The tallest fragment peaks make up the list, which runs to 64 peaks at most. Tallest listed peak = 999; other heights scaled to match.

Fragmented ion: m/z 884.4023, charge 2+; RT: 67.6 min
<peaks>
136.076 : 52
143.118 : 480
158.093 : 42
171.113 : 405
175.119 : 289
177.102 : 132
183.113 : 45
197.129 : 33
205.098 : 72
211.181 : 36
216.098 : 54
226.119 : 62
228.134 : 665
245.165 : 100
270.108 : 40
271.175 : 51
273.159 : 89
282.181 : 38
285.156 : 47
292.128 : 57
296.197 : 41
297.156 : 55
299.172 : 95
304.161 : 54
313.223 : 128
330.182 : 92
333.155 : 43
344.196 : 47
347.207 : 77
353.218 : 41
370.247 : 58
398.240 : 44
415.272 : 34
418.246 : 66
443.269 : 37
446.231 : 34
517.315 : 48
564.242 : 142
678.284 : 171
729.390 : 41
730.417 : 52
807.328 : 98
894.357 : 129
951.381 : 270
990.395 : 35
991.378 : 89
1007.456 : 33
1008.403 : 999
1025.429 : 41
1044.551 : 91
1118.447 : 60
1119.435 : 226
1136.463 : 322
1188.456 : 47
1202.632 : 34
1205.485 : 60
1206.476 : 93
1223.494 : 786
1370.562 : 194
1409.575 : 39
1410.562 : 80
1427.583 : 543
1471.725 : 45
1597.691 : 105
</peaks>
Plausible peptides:
#1 AVGLGFSQGGSENN[Ammonia-loss]YER - 70%
Neutral mass: 1766.790 Da
Interpreted peaks:
Y immonium	136.08
a_2+	143.12
y_1-NH3+	158.09
b_2+	171.11
y_1+	175.12
internal GF-CO	177.10
internal GF	205.10
internal SQ	216.10
b_3+	228.13
internal GFS	292.13
y_2+	304.16
a_5+	370.25
b_5+	398.24
y_4+	564.24
y_5+	678.28
y_6+	807.33
y_7+	894.36
y_8+	951.38
y_9-H2O+	990.40
y_9-NH3+	991.38
y_9+	1008.40
y_10-H2O+	1118.45
y_10-NH3+	1119.44
y_10+	1136.46
y_11-H2O+	1205.49
y_11-NH3+	1206.48
y_11+	1223.49
y_12+	1370.56
y_13-H2O+	1409.58
y_13-NH3+	1410.56
y_13+	1427.58
y_15+	1597.69

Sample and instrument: The sample comes from Mycolicibacterium smegmatis MC2 155. Sample conditions: strain: MC2155; treatment: anti-FLAG co-immunoprecipitation. Proteins were proteolysed with trypsin. The data come from Q Exactive.